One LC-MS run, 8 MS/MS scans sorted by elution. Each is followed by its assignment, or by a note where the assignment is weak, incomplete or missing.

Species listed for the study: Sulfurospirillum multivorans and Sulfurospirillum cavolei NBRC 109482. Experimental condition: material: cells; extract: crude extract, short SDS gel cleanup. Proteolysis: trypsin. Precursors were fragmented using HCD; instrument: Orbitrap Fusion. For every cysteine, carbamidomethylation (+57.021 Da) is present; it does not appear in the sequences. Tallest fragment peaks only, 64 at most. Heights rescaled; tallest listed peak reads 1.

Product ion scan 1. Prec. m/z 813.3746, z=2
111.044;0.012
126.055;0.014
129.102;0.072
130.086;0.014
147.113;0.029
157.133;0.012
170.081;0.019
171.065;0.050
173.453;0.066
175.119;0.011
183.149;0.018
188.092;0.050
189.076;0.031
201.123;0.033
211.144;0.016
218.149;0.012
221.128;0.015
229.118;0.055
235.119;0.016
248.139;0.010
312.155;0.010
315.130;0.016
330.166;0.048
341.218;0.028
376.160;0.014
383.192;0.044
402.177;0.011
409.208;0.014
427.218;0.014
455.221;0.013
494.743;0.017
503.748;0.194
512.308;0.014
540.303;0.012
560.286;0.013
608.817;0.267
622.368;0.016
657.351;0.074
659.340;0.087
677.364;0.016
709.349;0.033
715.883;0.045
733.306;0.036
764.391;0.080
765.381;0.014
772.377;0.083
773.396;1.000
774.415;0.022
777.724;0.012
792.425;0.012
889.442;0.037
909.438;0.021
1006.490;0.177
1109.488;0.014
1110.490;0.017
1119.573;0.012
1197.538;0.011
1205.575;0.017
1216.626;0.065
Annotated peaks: none
Sequence: unknown
Measured neutral mass: 1624.735 Da

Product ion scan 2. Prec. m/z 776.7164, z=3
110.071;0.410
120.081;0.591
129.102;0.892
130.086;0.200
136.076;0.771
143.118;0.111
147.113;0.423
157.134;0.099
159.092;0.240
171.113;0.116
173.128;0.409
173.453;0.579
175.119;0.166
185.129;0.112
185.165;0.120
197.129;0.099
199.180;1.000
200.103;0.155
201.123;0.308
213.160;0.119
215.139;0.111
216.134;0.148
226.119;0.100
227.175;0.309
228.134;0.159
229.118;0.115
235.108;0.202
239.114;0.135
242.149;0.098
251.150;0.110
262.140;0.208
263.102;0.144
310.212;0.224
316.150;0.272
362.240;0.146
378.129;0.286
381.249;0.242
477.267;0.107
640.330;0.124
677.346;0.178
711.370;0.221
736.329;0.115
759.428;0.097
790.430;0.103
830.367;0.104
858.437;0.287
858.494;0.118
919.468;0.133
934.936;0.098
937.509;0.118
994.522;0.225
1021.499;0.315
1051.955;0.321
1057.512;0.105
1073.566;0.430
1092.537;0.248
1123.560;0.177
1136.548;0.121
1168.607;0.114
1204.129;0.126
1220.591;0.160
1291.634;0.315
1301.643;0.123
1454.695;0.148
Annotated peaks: 147.113 (y1) | 262.140 (y2) | 759.428 (y7) | 858.494 (y8) | 919.468 (y16(2+)) | 263.102 (b2) | 378.129 (b3) | 830.367 (b7) | 934.936 (b16(2+)) | 129.102 (y1-H2O) | 130.086 (y1-NH3) | 235.108 (a2) | 110.071 (imm(H)) | 120.081 (imm(F))
Sequence: DFDITHTPMFHQVEGLVVDK
How sure: 0.90
Mods: none; Measured neutral mass: 2327.127 Da

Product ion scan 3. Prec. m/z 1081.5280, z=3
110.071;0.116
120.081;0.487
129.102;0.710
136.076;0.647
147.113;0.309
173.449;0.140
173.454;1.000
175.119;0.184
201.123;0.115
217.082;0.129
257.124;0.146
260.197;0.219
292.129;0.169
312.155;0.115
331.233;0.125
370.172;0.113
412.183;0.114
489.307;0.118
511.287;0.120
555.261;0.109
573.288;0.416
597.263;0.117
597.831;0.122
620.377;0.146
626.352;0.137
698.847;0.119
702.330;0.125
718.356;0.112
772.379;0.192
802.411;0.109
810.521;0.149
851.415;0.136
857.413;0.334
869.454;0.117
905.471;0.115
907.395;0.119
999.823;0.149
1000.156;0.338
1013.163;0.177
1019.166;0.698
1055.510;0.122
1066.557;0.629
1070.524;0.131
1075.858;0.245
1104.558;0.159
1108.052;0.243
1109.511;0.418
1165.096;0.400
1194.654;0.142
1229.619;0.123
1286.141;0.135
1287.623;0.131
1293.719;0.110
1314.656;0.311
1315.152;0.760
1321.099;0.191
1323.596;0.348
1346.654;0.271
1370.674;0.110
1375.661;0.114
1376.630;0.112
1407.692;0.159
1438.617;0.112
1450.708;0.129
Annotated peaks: 147.113 (y1) | 260.197 (y2) | 331.233 (y3) | 620.377 (y6) | 1066.557 (y10) | 1194.654 (y11) | 597.831 (y11(2+)) | 1293.719 (y12) | 1108.052 (y20(2+)) | 1286.141 (y24(2+)) | 1314.656 (y25(2+)) | 1450.708 (y28(2+)) | 999.823 (y29(3+)) | 129.102 (y1-H2O) | 412.183 (b5-H2O) | 597.263 (b7-H2O) | 1075.858 (prec-NH3(3+)) | 257.124 (int AAN) | 370.172 (int PSGQ) | 120.081 (imm(F)) | 1000.156 (y29(3+) isotope) | 1315.152 (y25(2+) isotope)
Sequence: STGPSGQGGGELGWFAANQM[Oxidation]VKPFSDAAFALK
How sure: 0.85
Mods: oxidation on M20; Measured neutral mass: 3241.562 Da

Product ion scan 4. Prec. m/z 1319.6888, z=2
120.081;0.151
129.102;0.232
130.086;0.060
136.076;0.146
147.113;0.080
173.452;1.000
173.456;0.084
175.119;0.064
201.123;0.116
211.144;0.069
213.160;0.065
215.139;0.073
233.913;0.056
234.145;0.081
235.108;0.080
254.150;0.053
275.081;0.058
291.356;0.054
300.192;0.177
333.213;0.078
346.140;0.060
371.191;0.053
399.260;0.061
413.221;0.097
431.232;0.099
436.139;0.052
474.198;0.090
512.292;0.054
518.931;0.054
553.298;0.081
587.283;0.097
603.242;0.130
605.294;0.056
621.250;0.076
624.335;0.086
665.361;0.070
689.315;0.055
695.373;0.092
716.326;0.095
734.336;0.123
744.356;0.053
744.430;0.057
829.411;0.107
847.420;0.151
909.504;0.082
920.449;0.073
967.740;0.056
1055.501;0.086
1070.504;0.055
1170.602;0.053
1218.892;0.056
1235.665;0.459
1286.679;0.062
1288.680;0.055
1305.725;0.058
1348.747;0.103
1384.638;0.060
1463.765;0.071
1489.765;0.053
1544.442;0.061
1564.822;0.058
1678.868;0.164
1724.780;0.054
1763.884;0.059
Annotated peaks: 147.113 (y1) | 234.145 (y2) | 333.213 (y3) | 553.298 (y5) | 624.335 (y6) | 695.373 (y7) | 909.504 (y9) | 1235.665 (y12) | 1348.747 (y13) | 1463.765 (y14) | 1564.822 (y15) | 1678.868 (y16) | 621.250 (b6) | 734.336 (b7) | 847.420 (b8) | 129.102 (y1-H2O) | 130.086 (y1-NH3) | 346.140 (b3-H2O) | 603.242 (b6-H2O) | 716.326 (b7-H2O) | 829.411 (b8-H2O) | 371.191 (int EGAL) | 120.081 (imm(F)) | 136.076 (imm(Y))
Sequence: ESFEGALLLNTDLPQTTLAAGYVSK
How sure: 0.99
Mods: none; Measured neutral mass: 2637.363 Da

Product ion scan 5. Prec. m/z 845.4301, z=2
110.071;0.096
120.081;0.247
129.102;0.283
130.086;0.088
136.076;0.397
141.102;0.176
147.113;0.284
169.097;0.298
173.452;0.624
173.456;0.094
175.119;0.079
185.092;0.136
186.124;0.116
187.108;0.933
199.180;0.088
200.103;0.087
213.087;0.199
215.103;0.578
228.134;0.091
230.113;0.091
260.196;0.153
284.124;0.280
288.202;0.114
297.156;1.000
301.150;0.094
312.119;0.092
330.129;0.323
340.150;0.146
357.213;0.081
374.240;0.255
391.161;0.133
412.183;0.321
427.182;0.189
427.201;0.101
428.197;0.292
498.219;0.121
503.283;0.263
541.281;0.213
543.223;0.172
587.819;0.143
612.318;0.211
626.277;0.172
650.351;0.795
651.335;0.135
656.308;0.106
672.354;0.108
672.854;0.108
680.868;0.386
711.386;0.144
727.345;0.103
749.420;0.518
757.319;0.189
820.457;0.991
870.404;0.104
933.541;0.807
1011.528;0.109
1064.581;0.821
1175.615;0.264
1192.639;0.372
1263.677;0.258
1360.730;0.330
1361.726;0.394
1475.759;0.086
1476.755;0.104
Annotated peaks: 147.113 (y1) | 260.196 (y2) | 374.240 (y3) | 503.283 (y4) | 650.351 (y5) | 749.420 (y6) | 820.457 (y7) | 933.541 (y8) | 1064.581 (y9) | 1192.639 (y10) | 1263.677 (y11) | 1360.730 (y12) | 680.868 (y12(2+)) | 1475.759 (y13) | 215.103 (b2) | 330.129 (b3) | 427.182 (b4) | 498.219 (b5) | 626.277 (b6) | 757.319 (b7) | 870.404 (b8) | 129.102 (y1-H2O) | 130.086 (y1-NH3) | 357.213 (y3-NH3) | 1175.615 (y10-NH3) | 587.819 (y10-H2O(2+)) | 672.354 (y12-NH3(2+)) | 312.119 (b3-H2O) | 187.108 (a2) | 141.102 (int PA-CO) | 169.097 (int PA) | 185.092 (int DP-CO) | 200.103 (int AQ) | 213.087 (int DP) | 228.134 (int NL) | 284.124 (int DPA) | 297.156 (int PAQ) | 391.161 (int FEN) | 412.183 (int DPAQ) | 428.197 (int PAQM) | 541.281 (int PAQML) | 612.318 (int PAQMLA) | 120.081 (imm(F)) | 672.854 (y12-NH3(2+) isotope) | 1361.726 (y12 isotope) | 1476.755 (y13 isotope)
Sequence: DVDPAQMLAVFENLK
How sure: 0.99
Mods: none; Measured neutral mass: 1688.846 Da

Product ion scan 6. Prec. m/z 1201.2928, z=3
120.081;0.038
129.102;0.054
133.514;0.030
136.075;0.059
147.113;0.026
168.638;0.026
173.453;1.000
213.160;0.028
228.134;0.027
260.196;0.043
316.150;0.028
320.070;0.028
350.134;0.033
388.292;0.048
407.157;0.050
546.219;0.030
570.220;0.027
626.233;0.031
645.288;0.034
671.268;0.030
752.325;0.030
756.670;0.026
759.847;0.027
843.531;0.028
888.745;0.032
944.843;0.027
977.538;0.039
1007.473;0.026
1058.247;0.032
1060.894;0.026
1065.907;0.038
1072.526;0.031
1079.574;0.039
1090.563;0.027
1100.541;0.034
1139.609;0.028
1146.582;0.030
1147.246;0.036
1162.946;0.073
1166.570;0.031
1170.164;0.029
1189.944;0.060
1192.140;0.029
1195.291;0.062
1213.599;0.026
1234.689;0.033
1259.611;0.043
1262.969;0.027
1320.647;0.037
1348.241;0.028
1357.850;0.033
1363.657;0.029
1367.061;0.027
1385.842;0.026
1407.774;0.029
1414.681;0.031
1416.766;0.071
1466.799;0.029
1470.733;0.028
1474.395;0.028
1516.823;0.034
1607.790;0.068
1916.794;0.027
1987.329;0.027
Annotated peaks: 147.113 (y1) | 260.196 (y2) | 388.292 (y3) | 843.531 (y7) | 977.538 (y16(2+)) | 1348.241 (y23(2+)) | 1416.766 (y24(2+)) | 1516.823 (y26(2+)) | 1162.946 (y30(3+)) | 350.134 (b3) | 407.157 (b4) | 570.220 (b5) | 671.268 (b6) | 1607.790 (b28(2+)) | 129.102 (y1-H2O) | 1407.774 (y24-H2O(2+)) | 752.325 (b7-H2O) | 1195.291 (prec-H2O(3+)) | 316.150 (int VES) | 120.081 (imm(F)) | 136.075 (imm(Y))
Sequence: DAYGYTVHEVESLIAENKFNHVLENLIDKLK
How sure: 0.90
Mods: none; Measured neutral mass: 3600.857 Da

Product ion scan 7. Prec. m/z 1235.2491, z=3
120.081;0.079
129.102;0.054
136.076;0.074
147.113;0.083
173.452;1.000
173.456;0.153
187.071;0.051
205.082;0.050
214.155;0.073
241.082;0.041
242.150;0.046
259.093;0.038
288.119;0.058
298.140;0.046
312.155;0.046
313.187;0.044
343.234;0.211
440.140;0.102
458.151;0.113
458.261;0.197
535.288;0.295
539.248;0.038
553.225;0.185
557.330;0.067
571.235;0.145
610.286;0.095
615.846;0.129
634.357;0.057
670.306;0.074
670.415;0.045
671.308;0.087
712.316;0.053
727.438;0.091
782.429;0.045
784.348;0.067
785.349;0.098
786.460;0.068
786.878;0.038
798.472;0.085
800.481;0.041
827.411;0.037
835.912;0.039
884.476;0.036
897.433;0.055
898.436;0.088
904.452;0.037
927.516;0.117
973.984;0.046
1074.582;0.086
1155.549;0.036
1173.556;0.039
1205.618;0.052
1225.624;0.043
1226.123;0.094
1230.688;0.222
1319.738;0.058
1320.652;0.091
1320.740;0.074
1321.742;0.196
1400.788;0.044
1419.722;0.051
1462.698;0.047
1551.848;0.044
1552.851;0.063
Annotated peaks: 205.082 (y2) | 187.071 (b2) | 712.316 (b7) | 1155.549 (b21(2+)) | 1462.698 (b27(2+)) | 120.081 (imm(F))
Sequence: DAPAEEVADINEDEKKELIAEVVSEAEFAVEEGE
How sure: 0.60
Measured neutral mass: 3702.725 Da

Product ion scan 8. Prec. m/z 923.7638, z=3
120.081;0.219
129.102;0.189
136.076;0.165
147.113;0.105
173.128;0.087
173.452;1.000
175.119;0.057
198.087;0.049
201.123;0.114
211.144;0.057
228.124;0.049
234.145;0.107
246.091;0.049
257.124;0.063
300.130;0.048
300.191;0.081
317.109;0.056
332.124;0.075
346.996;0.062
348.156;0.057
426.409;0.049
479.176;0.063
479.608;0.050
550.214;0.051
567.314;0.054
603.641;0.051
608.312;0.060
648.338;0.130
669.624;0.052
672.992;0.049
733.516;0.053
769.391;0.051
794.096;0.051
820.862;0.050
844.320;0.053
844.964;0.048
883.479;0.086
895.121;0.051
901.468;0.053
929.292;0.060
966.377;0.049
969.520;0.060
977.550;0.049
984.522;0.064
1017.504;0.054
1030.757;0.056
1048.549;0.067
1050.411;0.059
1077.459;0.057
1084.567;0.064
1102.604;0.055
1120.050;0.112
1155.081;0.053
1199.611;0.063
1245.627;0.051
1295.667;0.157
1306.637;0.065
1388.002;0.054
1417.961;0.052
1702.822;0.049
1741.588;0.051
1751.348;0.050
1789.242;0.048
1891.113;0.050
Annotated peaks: none
Sequence: unassigned
Measured neutral mass: 2768.270 Da